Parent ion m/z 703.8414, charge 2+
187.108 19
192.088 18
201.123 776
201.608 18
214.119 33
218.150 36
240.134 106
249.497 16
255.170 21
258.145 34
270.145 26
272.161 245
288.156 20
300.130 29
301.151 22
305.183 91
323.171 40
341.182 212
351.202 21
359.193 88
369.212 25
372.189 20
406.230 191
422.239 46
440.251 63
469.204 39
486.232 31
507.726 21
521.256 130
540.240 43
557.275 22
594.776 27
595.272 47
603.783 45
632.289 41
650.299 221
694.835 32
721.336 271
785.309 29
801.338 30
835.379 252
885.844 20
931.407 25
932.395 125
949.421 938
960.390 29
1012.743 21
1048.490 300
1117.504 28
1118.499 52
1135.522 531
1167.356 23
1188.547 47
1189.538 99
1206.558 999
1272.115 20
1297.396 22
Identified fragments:
| m/z | ion |
|---|---|
| 218.150 | y_2 |
| 305.183 | y_3 |
| 406.230 | y_4 |
| 521.256 | y_5 |
| 650.299 | y_6 |
| 721.336 | y_7 |
| 835.379 | y_8 |
| 949.421 | y_9 |
| 1048.490 | y_10 |
| 1135.522 | y_11 |
| 1206.558 | y_12 |
| 603.783 | y_12(2+) |
| 201.123 | b_2 |
| 272.161 | b_3 |
| 359.193 | b_4 |
| 1189.538 | b_12 |
| 288.156 | y_3-17 |
| 632.289 | y_6-18 |
| 931.407 | y_9-18 |
| 932.395 | y_9-17 |
| 1117.504 | y_11-18 |
| 1118.499 | y_11-17 |
| 1188.547 | y_12-18 |
| 594.776 | y_12-18(2+) |
| 595.272 | y_12-17(2+) |
| 341.182 | b_4-18 |
| 440.251 | b_5-18 |
| 694.835 | p-18(2+) |
| 187.108 | internal SV |
| 214.119 | internal VN |
| 240.134 | internal VAS-18 |
| 258.145 | internal VAS |
| 300.130 | internal NNA |
| 301.151 | internal SVN |
| 372.189 | internal ASVN |
Likeliest peptide: TVASVNNAEDTSAK, firm, 99%
Modifications: none | Chemical formula: C56H95N17O25 | Calculated monoisotopic mass: 1405.6685 Da | Mass error: -0.2 ppm | Explained intensity: 91% | Cleavages seen: 11 of 13 | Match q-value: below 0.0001

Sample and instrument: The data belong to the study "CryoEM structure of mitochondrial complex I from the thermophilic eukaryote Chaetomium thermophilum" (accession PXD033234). Material from Thermochaetoides thermophila was analysed. Conditions of this sample: material: purified mitochondrial complex I. For digestion, trypsin was used. Instrument: Orbitrap Fusion Lumos (fragmentation by HCD).